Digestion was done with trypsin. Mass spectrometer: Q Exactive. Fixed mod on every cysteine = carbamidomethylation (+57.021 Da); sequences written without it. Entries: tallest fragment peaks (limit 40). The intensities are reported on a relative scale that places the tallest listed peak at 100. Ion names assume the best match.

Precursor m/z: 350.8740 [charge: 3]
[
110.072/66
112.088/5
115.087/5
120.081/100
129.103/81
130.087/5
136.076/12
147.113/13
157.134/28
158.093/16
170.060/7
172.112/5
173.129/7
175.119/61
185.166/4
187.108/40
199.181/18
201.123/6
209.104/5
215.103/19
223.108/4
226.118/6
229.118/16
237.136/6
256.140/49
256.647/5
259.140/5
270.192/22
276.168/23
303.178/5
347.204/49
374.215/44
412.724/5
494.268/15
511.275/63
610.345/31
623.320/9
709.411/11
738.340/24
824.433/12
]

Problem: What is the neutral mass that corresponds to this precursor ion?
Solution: 1049.600 Da, i.e. (m/z − 1.00728) × 3.

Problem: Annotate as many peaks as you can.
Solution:
175.119 y1+ +R
303.178 y2+ +Q
374.215 y3+ +A
511.275 y4+ +H
256.140 y4++
610.345 y5+ +V
709.411 y6+ +V
824.433 y7+ +D
412.724 y7++
158.093 y1-NH3+
199.181 a2+
187.108 int DV-CO
201.123 int ID-CO
209.104 int HA
215.103 int DV
229.118 int ID
237.136 int VH
110.072 immonium H
112.088 immonium R-NH3

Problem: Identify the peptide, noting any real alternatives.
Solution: IIDVVHAQR
ID confidence: 0.99

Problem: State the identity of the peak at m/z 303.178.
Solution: The identity of the m/z 303.178 peak is y2+: the last 2 residues (QR), charge 1+.

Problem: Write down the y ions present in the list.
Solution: y1, y2, y3, y4, y5, y6 and y7.

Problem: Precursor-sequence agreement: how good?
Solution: theoretical_mz=350.8733; error=+1.9 ppm.

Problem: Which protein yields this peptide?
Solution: Acetyl-coenzyme A synthetase (acu-5, P16929), residues 658 to 666.